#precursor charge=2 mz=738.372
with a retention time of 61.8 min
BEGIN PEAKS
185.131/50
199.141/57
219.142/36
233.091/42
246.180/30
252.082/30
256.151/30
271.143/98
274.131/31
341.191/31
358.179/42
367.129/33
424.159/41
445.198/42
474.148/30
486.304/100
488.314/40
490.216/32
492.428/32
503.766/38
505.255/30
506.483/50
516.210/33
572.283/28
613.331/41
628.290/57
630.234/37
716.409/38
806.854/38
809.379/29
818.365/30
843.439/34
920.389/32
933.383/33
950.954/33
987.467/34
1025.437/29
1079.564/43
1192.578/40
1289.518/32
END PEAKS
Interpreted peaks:
- b2, 185.13
- y4, 488.31
- y6, 716.41
- y2, 246.18
Assignment: ALENNMSLDEIVK (confidence 90%)
PTMs: none; Elemental formula: C62H106N16O23S; Calculated monoisotopic mass: 1474.7337 Da; Intensity explained: 10%; Bonds covered: 4 of 12; Protein match: Carbamoyl-phosphate synthase [ammonia], mitochondrial (Cps1, P07756); Organism: Rattus norvegicus; Measured neutral mass: 1474.729 Da; Order taken from the database: A1-L2, E3-S7, L8-D9, E10-I11, V12-K13

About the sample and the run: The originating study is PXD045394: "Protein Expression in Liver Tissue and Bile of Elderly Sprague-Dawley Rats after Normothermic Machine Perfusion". Sample origin: Rattus norvegicus. The proteins had been digested by trypsin. Data acquired on impact II.